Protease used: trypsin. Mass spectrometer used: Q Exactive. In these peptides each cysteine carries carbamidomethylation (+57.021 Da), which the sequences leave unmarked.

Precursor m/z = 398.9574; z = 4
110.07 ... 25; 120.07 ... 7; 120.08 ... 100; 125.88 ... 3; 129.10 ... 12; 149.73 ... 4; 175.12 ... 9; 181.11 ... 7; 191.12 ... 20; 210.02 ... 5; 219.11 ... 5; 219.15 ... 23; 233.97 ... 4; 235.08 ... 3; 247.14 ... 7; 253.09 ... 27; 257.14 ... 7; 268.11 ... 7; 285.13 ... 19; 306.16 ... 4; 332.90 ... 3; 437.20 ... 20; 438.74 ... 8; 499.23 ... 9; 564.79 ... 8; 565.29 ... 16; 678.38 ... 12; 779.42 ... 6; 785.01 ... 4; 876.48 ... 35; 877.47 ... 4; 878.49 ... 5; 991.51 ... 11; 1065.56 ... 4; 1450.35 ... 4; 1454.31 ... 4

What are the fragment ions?
  120.08 imm. F
  876.48 y7
  253.09 internal HD
  110.07 imm. H
  219.15 internal FV-CO
  437.20 y3
  191.12 a2
  285.13 internal FH
  565.29 y4
  678.38 y5
  991.51 y8
  499.23 internal VFHD
  175.12 y1
  564.79 y9 2+
  438.74 y7 2+
  257.14 internal FH-CO
  247.14 internal FV
  779.42 y6
  219.11 b2
  306.16 y2

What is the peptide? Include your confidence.
AFVFHDPTLKMMR
Probability: 0.99

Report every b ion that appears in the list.
b2.

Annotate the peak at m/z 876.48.
The peak at m/z 876.48 is assigned to y7, which represents the last 7 residues (PTLKMMR), charge 1+.

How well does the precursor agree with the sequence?
We calculate m/z 398.9574, so the error is +0.1 ppm.